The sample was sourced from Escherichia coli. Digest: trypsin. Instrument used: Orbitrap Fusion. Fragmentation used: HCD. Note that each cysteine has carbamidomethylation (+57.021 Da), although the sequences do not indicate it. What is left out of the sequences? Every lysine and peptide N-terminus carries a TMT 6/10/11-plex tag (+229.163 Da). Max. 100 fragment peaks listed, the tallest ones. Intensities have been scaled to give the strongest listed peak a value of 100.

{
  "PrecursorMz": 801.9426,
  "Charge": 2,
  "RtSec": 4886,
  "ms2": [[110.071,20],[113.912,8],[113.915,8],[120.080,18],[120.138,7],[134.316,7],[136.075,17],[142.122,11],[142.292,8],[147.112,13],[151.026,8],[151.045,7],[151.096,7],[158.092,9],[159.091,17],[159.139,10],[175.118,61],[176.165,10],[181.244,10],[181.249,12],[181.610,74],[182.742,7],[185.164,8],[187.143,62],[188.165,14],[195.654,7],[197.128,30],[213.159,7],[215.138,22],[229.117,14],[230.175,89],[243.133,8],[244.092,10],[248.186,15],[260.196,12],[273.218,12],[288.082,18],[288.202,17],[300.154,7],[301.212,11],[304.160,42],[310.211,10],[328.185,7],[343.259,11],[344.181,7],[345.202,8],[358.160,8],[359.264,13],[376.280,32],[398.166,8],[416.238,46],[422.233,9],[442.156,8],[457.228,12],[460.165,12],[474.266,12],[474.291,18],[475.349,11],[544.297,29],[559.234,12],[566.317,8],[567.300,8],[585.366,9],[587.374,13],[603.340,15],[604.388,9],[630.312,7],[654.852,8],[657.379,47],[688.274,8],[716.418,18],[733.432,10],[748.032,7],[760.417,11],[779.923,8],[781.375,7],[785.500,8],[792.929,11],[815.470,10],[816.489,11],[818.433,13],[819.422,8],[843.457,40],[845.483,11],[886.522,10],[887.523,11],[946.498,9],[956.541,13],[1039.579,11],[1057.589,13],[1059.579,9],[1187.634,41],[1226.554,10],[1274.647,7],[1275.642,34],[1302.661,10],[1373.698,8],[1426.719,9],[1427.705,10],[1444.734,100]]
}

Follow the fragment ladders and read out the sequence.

Precursor neutral mass is 1601.871 Da (m/z 801.9426, charge state 2+).

y ladder, read from the C-terminal end, beginning with water plus a proton (19.018):
y1 175.118: +156.100 = R
y2 304.160: +129.042 = E
y? 760.417: +456.257 = residues not identified by this step
y? 946.498: +186.081 = W
y? 1059.579: +113.081 = L/I
y? 1187.634: +128.055 = Q
y? 1302.661: +115.027 = D
Step from the final y ion to the whole peptide (MH+): 300.22 = A with the terminal +229.16

b ladder, read from the N-terminal end, beginning with a proton (1.007):
b1 301.212: +300.205 = A with the terminal +229.16
b2 416.238: +115.026 = D
b3 544.297: +128.059 = Q
b4 657.379: +113.082 = L/I
b5 843.457: +186.078 = W
b6 956.541: +113.084 = L/I
b7 1057.589: +101.048 = T

From b 1057.589, y 304.160 and the neutral mass: 242.14 = possibly E + L/I

These steps get as far as ADQLWLT[242.14]ER, leaving the gaps open. Any L could be I.

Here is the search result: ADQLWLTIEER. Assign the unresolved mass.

242.14 Da is IE, whose residues add up to 242.127.
Total: 1601.862 Da calculated, 1601.871 Da from the precursor.

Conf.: very strong, 99%
Matched peaks: 175.118 -> y1, 657.379 -> b4, 416.238 -> b2, 304.160 -> y2, 1187.634 -> y9, 843.457 -> b5, 544.297 -> b3, 159.091 -> W immonium, 1057.589 -> b7, 956.541 -> b6, 273.218 -> a1, 1039.579 -> b7-H2O, 792.929 -> prec-H2O^2, 301.212 -> b1, 760.417 -> y6, 1302.661 -> y10, 1059.579 -> y8, 946.498 -> y7, 158.092 -> y1-NH3, 630.312 -> y5-NH3, 344.181 -> int TIE